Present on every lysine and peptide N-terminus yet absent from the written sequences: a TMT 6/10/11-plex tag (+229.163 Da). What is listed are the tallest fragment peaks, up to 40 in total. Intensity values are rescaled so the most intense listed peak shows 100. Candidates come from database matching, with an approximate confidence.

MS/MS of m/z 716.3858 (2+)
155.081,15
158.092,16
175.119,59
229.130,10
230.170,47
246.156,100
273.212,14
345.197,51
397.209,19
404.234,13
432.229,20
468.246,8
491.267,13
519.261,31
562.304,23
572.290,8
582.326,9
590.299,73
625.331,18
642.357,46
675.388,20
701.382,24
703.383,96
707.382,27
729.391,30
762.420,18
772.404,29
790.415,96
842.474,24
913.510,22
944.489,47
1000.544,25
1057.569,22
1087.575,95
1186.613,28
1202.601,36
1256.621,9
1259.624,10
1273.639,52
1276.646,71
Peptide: DSSALSPGLEAR
ID confidence: 99%
Other possibilities: nothing close
Modified residues: only the fixed ones
Elemental formula: C57[13C]4H103N16[15N]O22
Calculated monoisotopic mass: 1430.7568 Da
Precursor error: +0.2 ppm
Explained intensity: 84%
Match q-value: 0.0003
Observed mass: 1430.757 Da
Ions assigned: 246.156: y2+; 790.415: b6+; 703.383: b5+; 1087.575: y11+; 590.299: b4+; 175.119: y1+; 345.197: b1+; 230.170: whole tag; 944.489: b8+; 642.357: y6+; 519.261: b3+; 729.391: y7+; 772.404: b6-H2O+; 1186.613: b10+; 707.382: precursor-H2O++; 1000.544: y10+; 842.474: y8+; 562.304: a4+; 1057.569: b9+; 913.510: y9+; 675.388: a5+; 432.229: b2+; 397.209: int(PGLE); 762.420: a6+; 625.331: y6-NH3+; 158.092: y1-NH3+; 155.081: int(PG); 491.267: a3+; 404.234: a2+; 229.130: y2-NH3+; 572.290: b4-H2O+; 468.246: int(PGLEA)

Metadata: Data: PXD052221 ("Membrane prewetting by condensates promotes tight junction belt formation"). Sample source (organism): Canis lupus familiaris. Sample details: strain: MDCK-II. Proteins were cut into peptides with trypsin. Analysis was carried out on Orbitrap Fusion Lumos.